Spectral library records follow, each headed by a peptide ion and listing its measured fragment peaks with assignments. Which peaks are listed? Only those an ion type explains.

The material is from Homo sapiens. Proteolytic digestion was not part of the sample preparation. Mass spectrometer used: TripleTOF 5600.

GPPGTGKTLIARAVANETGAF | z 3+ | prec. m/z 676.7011
```text
120.083/63 [immonium F]
127.087/35 [a2]
155.082/27 [b2]
166.087/78 [y1]
230.112/8 [int(TGA)]
234.125/6 [b3-H2O]
237.122/19 [y2]
395.192/6 [y4]
410.202/7 [b5]
595.314/6 [b7]
1149.692/7 [b12]
1319.802/20 [b14]
1390.835/20 [b15]
1504.862/38 [b16]
1605.905/11 [a17]
1633.903/25 [b17]
1716.972/25 [b18-H2O]
1734.952/36 [b18]
1773.938/44 [b19-H2O]
1791.968/62 [b19]
1835.013/17 [a20]
1845.019/16 [b20-H2O]
1863.018/100 [b20]
```
Probability: 99%